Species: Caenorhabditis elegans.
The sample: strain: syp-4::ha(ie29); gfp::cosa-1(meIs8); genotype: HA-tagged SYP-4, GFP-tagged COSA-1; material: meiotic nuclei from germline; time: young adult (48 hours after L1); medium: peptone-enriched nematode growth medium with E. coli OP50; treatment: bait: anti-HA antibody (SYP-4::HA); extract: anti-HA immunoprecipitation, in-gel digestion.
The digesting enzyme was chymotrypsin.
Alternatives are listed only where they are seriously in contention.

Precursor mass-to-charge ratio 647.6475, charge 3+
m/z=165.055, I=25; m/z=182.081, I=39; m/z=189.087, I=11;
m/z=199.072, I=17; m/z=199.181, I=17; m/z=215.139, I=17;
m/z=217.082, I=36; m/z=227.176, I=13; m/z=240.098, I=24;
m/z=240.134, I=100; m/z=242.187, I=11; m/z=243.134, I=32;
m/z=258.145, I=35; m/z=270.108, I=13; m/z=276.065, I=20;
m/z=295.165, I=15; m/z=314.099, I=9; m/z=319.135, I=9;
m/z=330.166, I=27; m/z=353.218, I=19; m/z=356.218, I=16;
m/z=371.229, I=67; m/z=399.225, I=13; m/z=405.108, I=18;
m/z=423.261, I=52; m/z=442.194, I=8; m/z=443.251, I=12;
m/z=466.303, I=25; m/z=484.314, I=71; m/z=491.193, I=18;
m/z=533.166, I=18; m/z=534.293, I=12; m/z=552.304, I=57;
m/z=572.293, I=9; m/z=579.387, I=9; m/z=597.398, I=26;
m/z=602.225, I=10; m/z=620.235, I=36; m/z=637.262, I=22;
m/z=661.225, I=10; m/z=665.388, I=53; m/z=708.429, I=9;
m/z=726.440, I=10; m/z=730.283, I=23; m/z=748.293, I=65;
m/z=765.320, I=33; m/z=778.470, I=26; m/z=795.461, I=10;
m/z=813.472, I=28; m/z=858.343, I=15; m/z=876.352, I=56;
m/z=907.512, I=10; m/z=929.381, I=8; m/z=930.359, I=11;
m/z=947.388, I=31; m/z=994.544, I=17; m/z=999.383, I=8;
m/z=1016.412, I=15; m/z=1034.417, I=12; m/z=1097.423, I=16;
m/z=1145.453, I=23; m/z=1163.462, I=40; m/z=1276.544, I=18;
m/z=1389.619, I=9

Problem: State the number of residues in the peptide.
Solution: Residues: 16.

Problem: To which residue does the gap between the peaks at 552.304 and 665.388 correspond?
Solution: A gap of 113.084 fits leucine or isoleucine (L/I), residue mass 113.084.

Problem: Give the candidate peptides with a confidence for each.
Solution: SKDC(cam)EQQASEIIEKLY [99%]

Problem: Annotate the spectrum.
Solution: 182.081 -> y_1, 189.087 -> internal-SE-CO, 199.072 -> internal-SE-H2O, 199.181 -> internal-II-CO, 215.139 -> internal-EI-CO, 217.082 -> internal-SE, 227.176 -> internal-II, 240.134 -> internal-EK-H2O, 242.187 -> internal-KL, 243.134 -> internal-EI, 258.145 -> internal-EK, 276.065 -> internal-DC(cam), 295.165 -> y_2, 330.166 -> internal-SEI, 353.218 -> internal-IEK-H2O, 356.218 -> internal-EII, 371.229 -> internal-IEK, 405.108 -> internal-DC(cam)E, 423.261 -> y_3, 443.251 -> internal-SEII, 484.314 -> internal-IIEK, 491.193 -> b_4, 533.166 -> internal-DC(cam)EQ, 534.293 -> y_4-H2O, 552.304 -> y_4, 602.225 -> b_5-H2O, 620.235 -> b_5, 665.388 -> y_5, 730.283 -> b_6-H2O, 748.293 -> b_6, 778.470 -> y_6, 858.343 -> b_7-H2O, 876.352 -> b_7, 907.512 -> y_7, 929.381 -> b_8-H2O, 930.359 -> b_8-NH3, 947.388 -> b_8, 994.544 -> y_8, 1016.412 -> b_9-H2O, 1034.417 -> b_9, 1145.453 -> b_10-H2O, 1163.462 -> b_10, 1276.544 -> b_11, 1389.619 -> b_12

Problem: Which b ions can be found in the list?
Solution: b4, b5, b6, b7, b8, b9, b10, b11 and b12.

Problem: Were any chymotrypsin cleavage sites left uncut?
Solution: It contains 1, located after L15.

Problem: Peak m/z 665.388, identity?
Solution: m/z 665.388 is y_5: the last 5 residues (IEKLY), charge 1+.

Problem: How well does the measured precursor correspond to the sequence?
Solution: theoretical_mz=647.6472; error=+0.5 ppm.